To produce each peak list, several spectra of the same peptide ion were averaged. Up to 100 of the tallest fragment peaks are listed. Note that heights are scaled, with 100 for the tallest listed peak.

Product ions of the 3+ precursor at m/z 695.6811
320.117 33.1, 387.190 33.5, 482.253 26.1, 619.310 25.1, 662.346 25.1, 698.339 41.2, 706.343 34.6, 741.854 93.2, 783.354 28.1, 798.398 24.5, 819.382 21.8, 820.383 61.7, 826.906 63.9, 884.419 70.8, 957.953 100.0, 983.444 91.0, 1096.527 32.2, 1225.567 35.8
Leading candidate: AVFDGLSGLEIYNSHFTSK (99%)
Modifications: none | Molecular formula: C95H141N23O30 | Bonds covered: 13 of 18 | Order taken from the database: A1-V2, G8-L9, F16-K19
Fragment matches: 482.253 is y4, 619.310 is y5 +H, 706.343 is y6 +S, 820.383 is y7 +N, 983.444 is y8 +Y, 1096.527 is y9 +I, 1225.567 is y10 +E, 698.339 is y12^2+ +GL, 741.854 is y13^2+ +S, 798.398 is y14^2+ +L, 826.906 is y15^2+ +G, 884.419 is y16^2+ +D, 957.953 is y17^2+ +F, 320.117 is FDG internal

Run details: The origin of the sample is Zea mays. Fragment ions were generated by CID.